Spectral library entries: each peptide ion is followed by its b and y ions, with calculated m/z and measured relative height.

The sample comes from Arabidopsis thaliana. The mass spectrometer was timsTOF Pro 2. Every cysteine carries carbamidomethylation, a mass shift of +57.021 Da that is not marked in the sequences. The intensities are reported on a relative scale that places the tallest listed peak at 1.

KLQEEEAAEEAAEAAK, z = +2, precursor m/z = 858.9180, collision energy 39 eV
289.187 (0.948) "y3"
418.230 (0.826) "y4"
489.267 (1.000) "y5"
560.304 (0.705) "y6"
818.389 (0.539) "y8"
889.426 (0.644) "y9"
899.447 (0.539) "b8"
1028.490 (0.200) "b9"
1218.548 (0.774) "y12"
1299.606 (0.339) "b12"
1475.650 (0.191) "y14"

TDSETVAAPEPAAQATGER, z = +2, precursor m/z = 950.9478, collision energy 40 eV
361.183 (0.906) "y3"
433.157 (0.924) "b4"
533.268 (0.406) "y5"
534.204 (0.849) "b5"
633.273 (0.604) "b6"
704.310 (0.858) "b7"
732.363 (0.858) "y7"
775.347 (1.000) "b8"
900.453 (0.415) "y9"
1001.442 (0.509) "b10"
1126.549 (0.679) "y11"
1169.532 (0.490) "b12"
1197.586 (0.849) "y12"
1268.623 (0.924) "y13"
1367.691 (0.094) "y14"

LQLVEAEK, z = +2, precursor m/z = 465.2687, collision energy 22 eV
454.302 (0.527) "b4"
476.235 (0.390) "y4"
575.304 (0.216) "y5"
688.388 (1.000) "y6"
816.446 (0.141) "y7"

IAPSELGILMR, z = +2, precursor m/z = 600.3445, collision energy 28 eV
369.213 (0.869) "b4"
589.349 (0.787) "y5"
668.361 (0.467) "b7"
702.433 (0.771) "y6"
831.476 (0.869) "y7"
918.508 (1.000) "y8"
1015.560 (0.926) "y9"

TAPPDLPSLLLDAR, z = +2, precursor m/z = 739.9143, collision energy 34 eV
246.156 (1.000) "y2"
361.183 (0.355) "y3"
595.309 (0.785) "b6"
787.467 (0.097) "y7"
884.520 (0.602) "y8"
1209.684 (0.882) "y11"

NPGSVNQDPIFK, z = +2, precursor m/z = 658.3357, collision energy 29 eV
269.124 (0.512) "b3"
294.181 (0.411) "y2"
455.225 (0.762) "b5"
504.318 (0.310) "y4"
569.268 (0.452) "b6"
619.345 (0.571) "y5"
697.326 (0.190) "b7"
747.404 (1.000) "y6"
812.353 (0.423) "b8"
861.446 (0.643) "y7"
960.515 (0.560) "y8"
1022.490 (0.435) "b10"
1047.547 (0.875) "y9"
1104.568 (0.268) "y10"

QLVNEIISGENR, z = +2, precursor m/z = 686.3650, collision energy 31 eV
475.226 (0.599) "y4"
562.258 (1.000) "y5"
675.342 (0.687) "y6"
697.388 (0.320) "b6"
788.426 (0.538) "y7"
810.472 (0.626) "b7"
917.469 (0.640) "y8"
1031.512 (0.265) "y9"
1130.580 (0.367) "y10"

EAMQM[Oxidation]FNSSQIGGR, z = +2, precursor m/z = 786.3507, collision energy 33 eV
232.140 (0.159) "y2"
289.162 (0.649) "y3"
402.246 (0.742) "y4"
530.305 (1.000) "y5"
617.337 (0.371) "y6"
704.369 (0.497) "y7"
965.480 (0.404) "y9"
1112.515 (0.537) "y10"
1371.614 (0.344) "y12"

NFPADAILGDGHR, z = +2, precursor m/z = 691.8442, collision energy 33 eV
359.171 (1.000) "b3"
369.199 (0.604) "y3"
541.248 (0.798) "y5"
616.273 (0.448) "b6"
654.332 (0.657) "y6"
767.416 (0.836) "y7"
838.453 (0.067) "y8"
953.480 (0.627) "y9"
1121.570 (0.582) "y11"

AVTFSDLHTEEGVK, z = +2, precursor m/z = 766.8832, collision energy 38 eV
303.203 (1.000) "y3"
419.229 (0.711) "b4"
561.288 (0.758) "y5"
662.336 (0.443) "y6"
799.394 (0.248) "y7"
871.431 (0.725) "b8"
912.479 (0.645) "y8"
1027.505 (0.738) "y9"
1101.521 (0.557) "b10"
1114.537 (0.678) "y10"
1261.606 (0.463) "y11"
1362.654 (0.181) "y12"

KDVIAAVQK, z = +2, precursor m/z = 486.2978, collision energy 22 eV
244.129 (0.606) "b2"
343.198 (0.844) "b3"
445.277 (0.300) "y4"
516.314 (0.481) "y5"
598.356 (0.425) "b6"
629.398 (0.363) "y6"
697.424 (0.375) "b7"
728.466 (1.000) "y7"
825.483 (0.056) "b8"
843.493 (0.556) "y8"

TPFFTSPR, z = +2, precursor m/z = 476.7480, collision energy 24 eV
359.204 (0.451) "y3"
460.251 (1.000) "y4"
493.245 (0.686) "b4"
607.320 (0.777) "y5"
754.388 (0.703) "y6"
851.441 (0.332) "y7"

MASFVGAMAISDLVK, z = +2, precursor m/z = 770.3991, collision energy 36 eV
290.117 (0.485) "b3"
437.185 (0.515) "b4"
536.254 (0.607) "b5"
561.324 (0.515) "y5"
674.408 (0.552) "y6"
745.445 (0.687) "y7"
795.353 (0.319) "b8"
876.486 (0.417) "y8"
947.523 (0.307) "y9"
1004.544 (1.000) "y10"
1103.613 (0.479) "y11"
1181.533 (0.417) "b12"
1250.681 (0.417) "y12"
1337.713 (0.055) "y13"

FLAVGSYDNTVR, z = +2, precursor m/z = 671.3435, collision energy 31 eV
332.197 (0.763) "b3"
431.265 (0.705) "b4"
489.278 (0.798) "y4"
767.368 (0.734) "y6"
854.400 (1.000) "y7"
911.422 (0.647) "y8"
1010.490 (0.647) "y9"
1081.527 (0.957) "y10"